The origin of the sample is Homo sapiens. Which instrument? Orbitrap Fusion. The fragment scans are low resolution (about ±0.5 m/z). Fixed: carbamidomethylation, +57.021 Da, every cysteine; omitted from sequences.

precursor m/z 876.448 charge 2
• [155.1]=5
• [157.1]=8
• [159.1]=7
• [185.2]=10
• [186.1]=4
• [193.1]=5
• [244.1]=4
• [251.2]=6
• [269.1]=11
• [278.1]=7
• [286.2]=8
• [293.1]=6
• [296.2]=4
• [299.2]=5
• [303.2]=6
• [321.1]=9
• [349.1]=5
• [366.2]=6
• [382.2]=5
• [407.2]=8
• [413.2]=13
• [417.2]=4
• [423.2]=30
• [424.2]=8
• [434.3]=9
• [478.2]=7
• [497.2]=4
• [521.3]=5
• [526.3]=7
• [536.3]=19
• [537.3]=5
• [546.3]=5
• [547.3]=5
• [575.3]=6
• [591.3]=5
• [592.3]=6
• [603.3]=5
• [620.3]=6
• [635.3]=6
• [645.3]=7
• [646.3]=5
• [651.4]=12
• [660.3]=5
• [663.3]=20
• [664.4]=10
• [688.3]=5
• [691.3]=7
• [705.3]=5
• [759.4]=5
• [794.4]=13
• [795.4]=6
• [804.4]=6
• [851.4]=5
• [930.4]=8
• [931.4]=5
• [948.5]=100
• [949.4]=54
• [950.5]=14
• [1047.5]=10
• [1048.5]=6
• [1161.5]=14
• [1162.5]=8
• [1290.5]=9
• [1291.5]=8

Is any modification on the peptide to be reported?
Yes. Present: a heavy SILAC label on K16.

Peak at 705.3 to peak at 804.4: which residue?
Taking the difference yields 99.1, in agreement with valine (V), residue mass 99.1.

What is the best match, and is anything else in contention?
LAGGYENVPTVDIHMK(+8.01)
Certainty: 99%

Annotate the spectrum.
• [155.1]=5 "y1"
• [157.1]=8 "a2"
• [159.1]=7 "unknown"
• [185.2]=10 "b2"
• [186.1]=4 "unknown"
• [193.1]=5 "unknown"
• [244.1]=4 "unknown"
• [251.2]=6 "unknown"
• [269.1]=11 "y2-NH3"
• [278.1]=7 "unknown"
• [286.2]=8 "y2"
• [293.1]=6 "unknown"
• [296.2]=4 "unknown"
• [299.2]=5 "b4"
• [303.2]=6 "unknown"
• [321.1]=9 "unknown"
• [349.1]=5 "unknown"
• [366.2]=6 "unknown"
• [382.2]=5 "unknown"
• [407.2]=8 "unknown"
• [413.2]=13 "unknown"
• [417.2]=4 "unknown"
• [423.2]=30 "y3"
• [424.2]=8 "y3 13C"
• [434.3]=9 "a5"
• [478.2]=7 "unknown"
• [497.2]=4 "unknown"
• [521.3]=5 "unknown"
• [526.3]=7 "unknown"
• [536.3]=19 "y4"
• [537.3]=5 "y4 13C"
• [546.3]=5 "unknown"
• [547.3]=5 "unknown"
• [575.3]=6 "unknown"
• [591.3]=5 "b6"
• [592.3]=6 "unknown"
• [603.3]=5 "unknown"
• [620.3]=6 "unknown"
• [635.3]=6 "unknown"
• [645.3]=7 "unknown"
• [646.3]=5 "unknown"
• [651.4]=12 "y5"
• [660.3]=5 "unknown"
• [663.3]=20 "unknown"
• [664.4]=10 "unknown"
• [688.3]=5 "b7-NH3"
• [691.3]=7 "unknown"
• [705.3]=5 "b7"
• [759.4]=5 "unknown"
• [794.4]=13 "unknown"
• [795.4]=6 "unknown"
• [804.4]=6 "b8"
• [851.4]=5 "y7"
• [930.4]=8 "y8-H2O"
• [931.4]=5 "unknown"
• [948.5]=100 "y8"
• [949.4]=54 "y8 13C"
• [950.5]=14 "unknown"
• [1047.5]=10 "y9"
• [1048.5]=6 "y9 13C"
• [1161.5]=14 "y10"
• [1162.5]=8 "y10 13C"
• [1290.5]=9 "y11"
• [1291.5]=8 "y11 13C"

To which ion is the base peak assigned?
The signal at m/z 948.5 corresponds to y8, namely the last 8 residues (PTVDIHMK), charge 1+.